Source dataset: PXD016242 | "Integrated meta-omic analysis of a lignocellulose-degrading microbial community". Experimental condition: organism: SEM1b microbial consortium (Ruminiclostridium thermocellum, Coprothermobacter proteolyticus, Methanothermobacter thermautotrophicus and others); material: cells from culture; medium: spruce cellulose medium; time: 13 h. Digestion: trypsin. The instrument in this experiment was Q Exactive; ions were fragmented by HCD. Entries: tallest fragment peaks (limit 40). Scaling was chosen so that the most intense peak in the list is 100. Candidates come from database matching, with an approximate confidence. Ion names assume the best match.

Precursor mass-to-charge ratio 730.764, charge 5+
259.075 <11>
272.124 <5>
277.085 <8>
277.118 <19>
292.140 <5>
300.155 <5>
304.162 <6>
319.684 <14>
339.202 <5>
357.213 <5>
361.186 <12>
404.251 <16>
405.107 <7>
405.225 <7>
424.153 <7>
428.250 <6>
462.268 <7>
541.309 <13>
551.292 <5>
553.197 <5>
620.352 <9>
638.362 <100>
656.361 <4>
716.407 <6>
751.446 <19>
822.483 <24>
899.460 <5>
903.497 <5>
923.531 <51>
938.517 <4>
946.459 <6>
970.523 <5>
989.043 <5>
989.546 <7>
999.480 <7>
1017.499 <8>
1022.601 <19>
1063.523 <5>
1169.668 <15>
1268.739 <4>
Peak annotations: 259.075 = internal-EM(+15.99)-H2O; 277.085 = internal-EM(+15.99); 277.118 = internal-FE; 292.140 = internal-PHG; 300.155 = internal-IAD; 319.684 = y6^2; 357.213 = internal-IDK; 361.186 = b3; 404.251 = y4; 405.107 = internal-EC(+57.02)D; 405.225 = internal-LPHG; 424.153 = internal-FEM(+15.99); 428.250 = internal-DKIA; 462.268 = y9^2; 541.309 = y5; 553.197 = internal-FEM(+15.99)E; 620.352 = y6-H2O; 638.362 = y6; 751.446 = y7; 822.483 = y8; 923.531 = y9; 1022.601 = y10; 1169.668 = y11; 1268.739 = y12
Rank 1: NVFEM(+15.99)EC(+57.02)DELDIDKIADKAEVFVTALPHGISK
Assignment confidence: 90%
Intensity explained: 81%; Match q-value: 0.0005; Protein match: N-acetyl-gamma-glutamyl-phosphate reductase (argC, A3DGK5); Protein's organism: Acetivibrio thermocellus